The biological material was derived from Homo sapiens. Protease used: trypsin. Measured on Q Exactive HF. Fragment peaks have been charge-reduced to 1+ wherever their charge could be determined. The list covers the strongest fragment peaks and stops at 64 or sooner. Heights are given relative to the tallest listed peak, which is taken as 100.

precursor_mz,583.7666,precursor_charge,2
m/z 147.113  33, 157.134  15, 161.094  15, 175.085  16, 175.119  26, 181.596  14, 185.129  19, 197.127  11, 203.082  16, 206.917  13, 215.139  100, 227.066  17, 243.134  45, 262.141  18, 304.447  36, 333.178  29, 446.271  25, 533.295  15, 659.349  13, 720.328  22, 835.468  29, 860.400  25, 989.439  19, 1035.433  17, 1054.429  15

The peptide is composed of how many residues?
Residues: 10.

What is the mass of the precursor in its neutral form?
(m/z − 1.00728) × 2 = 1165.519 Da.

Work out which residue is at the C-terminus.
The residue is lysine (K).

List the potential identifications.
#1 LEEDM[Oxidation]SLADK: 0.99

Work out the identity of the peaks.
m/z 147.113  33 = y1, 157.134  15 = int. LA-CO, 161.094  15 = ?, 175.085  16 = ?, 175.119  26 = ?, 181.596  14 = ?, 185.129  19 = int. LA, 197.127  11 = ?, 203.082  16 = ?, 206.917  13 = ?, 215.139  100 = a2, 227.066  17 = ?, 243.134  45 = b2, 262.141  18 = y2, 304.447  36 = ?, 333.178  29 = y3, 446.271  25 = ?, 533.295  15 = y5, 659.349  13 = ?, 720.328  22 = ?, 835.468  29 = ?, 860.400  25 = y8-CH4SO, 989.439  19 = y9-CH4SO, 1035.433  17 = y9-H2O, 1054.429  15 = ?

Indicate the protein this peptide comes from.
Protein AHNAK2 (AHNAK2, Q8IVF2), residues 1475 to 1484.

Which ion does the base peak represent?
The peak at m/z 215.139 is assigned to a2, which represents the first 2 residues (LE), charge 1+, minus CO.